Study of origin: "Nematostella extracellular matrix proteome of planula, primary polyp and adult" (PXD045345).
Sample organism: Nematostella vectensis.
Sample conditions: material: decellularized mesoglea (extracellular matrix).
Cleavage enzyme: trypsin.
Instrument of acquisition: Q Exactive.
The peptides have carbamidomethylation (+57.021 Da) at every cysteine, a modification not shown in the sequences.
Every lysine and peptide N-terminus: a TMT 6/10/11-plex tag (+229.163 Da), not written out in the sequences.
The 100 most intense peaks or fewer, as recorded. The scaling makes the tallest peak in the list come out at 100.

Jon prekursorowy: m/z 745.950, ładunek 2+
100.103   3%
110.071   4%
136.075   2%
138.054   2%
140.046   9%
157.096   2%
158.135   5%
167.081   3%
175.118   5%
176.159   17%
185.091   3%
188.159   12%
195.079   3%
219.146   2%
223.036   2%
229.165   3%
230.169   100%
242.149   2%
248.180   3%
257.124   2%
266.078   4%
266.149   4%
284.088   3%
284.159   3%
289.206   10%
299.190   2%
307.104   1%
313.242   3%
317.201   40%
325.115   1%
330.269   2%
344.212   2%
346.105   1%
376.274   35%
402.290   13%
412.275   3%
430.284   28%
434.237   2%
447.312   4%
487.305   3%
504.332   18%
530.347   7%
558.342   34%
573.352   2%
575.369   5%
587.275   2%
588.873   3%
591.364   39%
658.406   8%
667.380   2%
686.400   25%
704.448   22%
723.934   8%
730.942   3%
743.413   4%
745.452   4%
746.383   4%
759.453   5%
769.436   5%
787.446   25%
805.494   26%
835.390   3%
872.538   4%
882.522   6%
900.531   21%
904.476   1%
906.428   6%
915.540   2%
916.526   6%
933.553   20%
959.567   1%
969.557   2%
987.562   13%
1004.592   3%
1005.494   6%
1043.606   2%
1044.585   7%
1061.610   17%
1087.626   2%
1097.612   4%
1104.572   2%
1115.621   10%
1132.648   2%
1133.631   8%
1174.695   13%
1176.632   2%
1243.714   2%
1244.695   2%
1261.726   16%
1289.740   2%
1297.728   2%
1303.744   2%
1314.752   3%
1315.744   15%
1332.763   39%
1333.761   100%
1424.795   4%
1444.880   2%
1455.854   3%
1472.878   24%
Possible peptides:
- SLQQTLSQK (prob. 99%)
Matched intensity: 60%
Bonds covered: 8 of 8
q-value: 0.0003
Source protein: WH1 domain-containing protein (NEMVEDRAFT_v1g91920, A7RSE6)
Location: 331-339
Assigned peaks: 230.17 tag ion, 317.20 b1, 591.36 y3, 376.27 y1, 558.34 b3, 430.28 b2, 805.49 y5, 787.45 b5, 686.40 b4, 704.45 y4, 900.53 b6, 933.55 y6, 504.33 y2, 1061.61 y7, 402.29 a2, 987.56 b7, 1174.70 y8, 289.21 a1, 1115.62 b8, 658.41 a4, 530.35 a3, 1044.59 y7-NH3, 916.53 y6-NH3, 882.52 b6-H2O, 769.44 b5-H2O, 759.45 a5, 1097.61 b8-H2O, 872.54 a6, 487.31 y2-NH3, 412.28 b2-H2O, 1043.61 y7-H2O, 573.35 y3-H2O, 1087.63 a8, 969.56 b7-H2O, 915.54 y6-H2O, 242.15 int(LQ), 344.21 y4-NH3^2+, 257.12 int(QQ), 959.57 a7